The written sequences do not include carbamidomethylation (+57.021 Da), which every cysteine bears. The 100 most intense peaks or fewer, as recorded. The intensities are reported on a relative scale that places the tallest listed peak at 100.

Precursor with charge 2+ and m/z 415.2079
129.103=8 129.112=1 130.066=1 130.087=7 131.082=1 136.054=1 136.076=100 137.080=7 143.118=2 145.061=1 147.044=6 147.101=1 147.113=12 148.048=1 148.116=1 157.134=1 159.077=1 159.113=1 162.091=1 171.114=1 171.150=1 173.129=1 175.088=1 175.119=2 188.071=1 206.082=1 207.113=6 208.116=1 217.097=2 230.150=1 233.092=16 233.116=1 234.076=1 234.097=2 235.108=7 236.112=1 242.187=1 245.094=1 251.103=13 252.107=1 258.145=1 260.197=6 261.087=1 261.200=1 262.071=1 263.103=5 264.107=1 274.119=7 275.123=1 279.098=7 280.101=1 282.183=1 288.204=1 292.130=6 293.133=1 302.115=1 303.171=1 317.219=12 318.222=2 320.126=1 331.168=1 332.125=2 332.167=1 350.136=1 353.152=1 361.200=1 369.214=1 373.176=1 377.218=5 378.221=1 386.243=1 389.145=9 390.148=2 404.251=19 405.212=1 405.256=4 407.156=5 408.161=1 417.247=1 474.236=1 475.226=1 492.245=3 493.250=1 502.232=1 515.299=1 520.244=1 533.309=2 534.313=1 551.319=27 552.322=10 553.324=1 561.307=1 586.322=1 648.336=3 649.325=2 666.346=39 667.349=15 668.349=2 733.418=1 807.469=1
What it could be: {"YDFSGLK": 0.99}
Modified residues: none
Monoisotopic mass: 828.4018 Da
Species: Homo sapiens
Order taken from the database: none
Ions assigned: 147.113 (y1) | 260.197 (y2) | 317.219 (y3) | 404.251 (y4) | 551.319 (y5) | 666.346 (y6) | 279.098 (b2) | 129.103 (y1-H2O) | 130.087 (y1-NH3) | 242.187 (y2-H2O) | 386.243 (y4-H2O) | 533.309 (y5-H2O) | 648.336 (y6-H2O) | 649.325 (y6-NH3) | 261.087 (b2-H2O) | 251.103 (a2) | 143.118 (int GL-CO) | 145.061 (int SG) | 171.114 (int GL) | 207.113 (int FS-CO) | 217.097 (int FS-H2O) | 235.108 (int FS) | 258.145 (int SGL) | 263.103 (int DF) | 274.119 (int FSG-H2O) | 292.130 (int FSG) | 332.125 (int DFS-H2O) | 350.136 (int DFS) | 405.212 (int FSGL) | 407.156 (int DFSG) | 136.076 (immonium Y) | 137.080 (immonium Y iso1) | 148.116 (y1 iso1) | 208.116 (int FS-CO iso1) | 236.112 (int FS iso1) | 252.107 (a2 iso1) | 261.200 (y2 iso1) | 264.107 (int DF iso1) | 275.123 (int FSG-H2O iso1) | 280.101 (b2 iso1) | 293.133 (int FSG iso1) | 318.222 (y3 iso1) | 405.256 (y4 iso1) | 408.161 (int DFSG iso1) | 534.313 (y5-H2O iso1) | 552.322 (y5 iso1) | 553.324 (y5 iso2) | 667.349 (y6 iso1) | 668.349 (y6 iso2)

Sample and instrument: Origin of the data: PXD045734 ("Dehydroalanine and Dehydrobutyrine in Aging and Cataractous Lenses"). The sample material stems from Homo sapiens. Sample details: material: lens fiber cells; extract: urea-insoluble fraction. The enzyme used for digestion was trypsin. The measurements used Q Exactive as the mass spectrometer and HCD for fragmentation.